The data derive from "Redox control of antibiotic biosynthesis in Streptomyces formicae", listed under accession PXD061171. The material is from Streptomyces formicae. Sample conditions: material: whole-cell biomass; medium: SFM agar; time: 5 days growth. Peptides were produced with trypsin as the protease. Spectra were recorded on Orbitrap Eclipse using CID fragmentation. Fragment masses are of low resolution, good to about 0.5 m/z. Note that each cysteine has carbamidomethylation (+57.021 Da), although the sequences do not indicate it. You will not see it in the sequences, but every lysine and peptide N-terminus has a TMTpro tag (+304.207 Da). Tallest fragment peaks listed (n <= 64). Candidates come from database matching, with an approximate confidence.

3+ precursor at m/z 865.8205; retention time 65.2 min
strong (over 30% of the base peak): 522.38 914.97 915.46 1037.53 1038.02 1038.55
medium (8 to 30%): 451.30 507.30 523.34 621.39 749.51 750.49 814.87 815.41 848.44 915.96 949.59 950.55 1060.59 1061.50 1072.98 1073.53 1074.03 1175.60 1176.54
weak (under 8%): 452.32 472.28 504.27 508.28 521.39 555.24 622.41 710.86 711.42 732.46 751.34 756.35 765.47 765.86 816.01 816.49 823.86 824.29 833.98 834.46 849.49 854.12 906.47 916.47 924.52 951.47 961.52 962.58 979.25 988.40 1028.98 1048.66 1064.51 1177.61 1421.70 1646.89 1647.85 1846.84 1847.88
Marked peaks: 1038.02 b19 2+; 522.38 y2; 915.46 b17-H2O 2+; 1073.53 b20 2+; 749.51 y4; 451.30 y1; 1175.60 b10; 621.39 y3; 1060.59 b9; 949.59 y6; 1176.54 b10 13C; 814.87 b15-H2O 2+; 523.34 y2 13C; 1061.50 b9 13C; 750.49 y4 13C; 950.55 y6 13C; 848.44 y5; 507.30 b2; 452.32 y1 13C; 710.86 y11 2+; 622.41 y3 13C; 1647.85 b15 13C; 1646.89 b15; 961.52 b8; 823.86 b15 2+; 962.58 b8 13C; 765.47 b14-H2O 2+; 849.49 y5 13C; 1847.88 b17 13C; 1846.84 b17; 1048.66 y7; 504.27 y2-H2O; 508.28 b2 13C
Plausible peptides:
1. TTPGAGTAVDPSSTVTVQVAK, confident
PTMs: only the fixed ones
Theoretical neutral mass: 2594.4412 Da
Backbone bonds with an ion: 11 of 20
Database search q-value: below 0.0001
Protein's organism: Streptomyces formicae
Residues the ladder does not order: T1-T2, P3-A8, P11-T14